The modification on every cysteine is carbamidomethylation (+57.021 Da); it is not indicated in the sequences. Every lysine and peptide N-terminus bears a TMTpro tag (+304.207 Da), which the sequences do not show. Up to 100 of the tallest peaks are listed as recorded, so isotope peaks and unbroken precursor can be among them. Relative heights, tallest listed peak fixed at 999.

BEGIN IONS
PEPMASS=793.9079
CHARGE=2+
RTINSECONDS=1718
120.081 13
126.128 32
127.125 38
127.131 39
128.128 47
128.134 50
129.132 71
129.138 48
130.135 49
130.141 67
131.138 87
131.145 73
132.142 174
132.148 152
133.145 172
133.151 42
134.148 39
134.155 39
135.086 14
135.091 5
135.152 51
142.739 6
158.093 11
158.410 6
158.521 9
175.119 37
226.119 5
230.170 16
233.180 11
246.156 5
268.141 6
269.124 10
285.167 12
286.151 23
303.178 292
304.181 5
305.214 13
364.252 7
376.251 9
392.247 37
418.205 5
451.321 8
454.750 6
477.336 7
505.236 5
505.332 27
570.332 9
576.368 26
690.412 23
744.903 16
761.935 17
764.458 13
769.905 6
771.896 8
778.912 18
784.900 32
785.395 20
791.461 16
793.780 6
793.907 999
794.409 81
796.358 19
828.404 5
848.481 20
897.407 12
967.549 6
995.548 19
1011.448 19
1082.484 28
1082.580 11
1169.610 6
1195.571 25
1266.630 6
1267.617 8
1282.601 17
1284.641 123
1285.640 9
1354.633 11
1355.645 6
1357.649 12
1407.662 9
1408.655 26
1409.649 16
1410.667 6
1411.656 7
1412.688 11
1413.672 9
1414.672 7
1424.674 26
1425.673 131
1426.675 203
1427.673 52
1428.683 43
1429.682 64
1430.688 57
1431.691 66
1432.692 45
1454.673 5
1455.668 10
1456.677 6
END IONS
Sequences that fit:
1) SLANTGFSSDQR: almost certain, 99%
Modifications: only the fixed ones
Theoretical neutral mass: 1585.8021 Da
Explained intensity: 76%
Bond coverage: 11 of 11
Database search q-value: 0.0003
Source protein: Ras-specific guanine nucleotide-releasing factor 1 (Rasgrf1, P27671)
Protein positions: 916-927
Measured neutral mass: 1585.801 Da
Order not fixed by the main ion series: none
Annotated peaks:
120.081 imm. F
126.128 reporter
127.125 reporter
127.131 reporter
128.128 reporter
128.134 reporter
129.132 reporter
129.138 reporter
130.135 reporter
130.141 reporter
131.138 reporter
131.145 reporter
132.142 reporter
132.148 reporter
133.145 reporter
133.151 reporter
134.148 reporter
134.155 reporter
135.152 reporter
158.093 y1-NH3
175.119 y1
285.167 y2-H2O
286.151 y2-NH3
303.178 y2
304.181 y2 M+1
305.214 cleaved tag
364.252 a1
392.247 b1
418.205 y3
477.336 a2
505.236 y4
505.332 b2
576.368 b3
690.412 b4
784.900 p-H2O²⁺
785.395 p-H2O²⁺ M+1
791.461 b5
793.907 p²⁺
794.409 p²⁺ M+1
796.358 y7
848.481 b6
897.407 y8
967.549 a7
995.548 b7
1011.448 y9
1082.484 y10
1082.580 b8
1169.610 b9
1195.571 y11
1266.630 b10-H2O
1267.617 b10-NH3
1284.641 b10
1285.640 b10 M+1
1412.688 b11

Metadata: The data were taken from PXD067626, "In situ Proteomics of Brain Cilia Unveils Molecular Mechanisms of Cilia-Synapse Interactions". Sample origin: Mus musculus. The sample: extract: streptavidin-enriched biotinylated proteins; fraction: fraction 6. For digestion, trypsin was used. Acquired with HCD fragmentation.